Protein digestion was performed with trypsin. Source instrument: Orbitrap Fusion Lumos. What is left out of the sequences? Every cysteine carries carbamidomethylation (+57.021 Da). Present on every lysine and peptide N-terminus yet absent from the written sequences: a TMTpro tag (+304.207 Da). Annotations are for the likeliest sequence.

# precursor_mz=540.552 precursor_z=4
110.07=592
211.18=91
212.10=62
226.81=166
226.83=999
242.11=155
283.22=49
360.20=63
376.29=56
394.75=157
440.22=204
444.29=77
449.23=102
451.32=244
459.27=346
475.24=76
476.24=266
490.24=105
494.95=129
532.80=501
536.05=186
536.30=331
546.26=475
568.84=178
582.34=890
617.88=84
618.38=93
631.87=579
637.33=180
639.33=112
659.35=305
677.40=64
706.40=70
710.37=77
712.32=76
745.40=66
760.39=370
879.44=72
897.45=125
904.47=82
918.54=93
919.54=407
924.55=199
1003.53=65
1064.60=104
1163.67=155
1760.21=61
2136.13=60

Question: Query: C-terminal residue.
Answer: R, that is, arginine.

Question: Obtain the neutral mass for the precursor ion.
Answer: The neutral mass is 2158.179 Da, from (m/z − 1.00728) × 4.

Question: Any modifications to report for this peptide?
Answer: The answer is no.

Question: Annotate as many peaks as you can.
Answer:
110.07  H immonium
360.20  y(3)
394.75  b(4)++
440.22  y(8)-H2O++
449.23  y(8)++
459.27  b(5)++
532.80  b(6)++
536.05  precursor-H2O++++
536.30  precursor-NH3++++
546.26  y(5)
582.34  b(7)++
631.87  b(8)++
659.35  y(6)
760.39  y(7)
879.44  y(8)-H2O
897.45  y(8)
1064.60  b(6)
1163.67  b(7)

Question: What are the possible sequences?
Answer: RVLDEFVVHTLGENAR (near certain, 99%)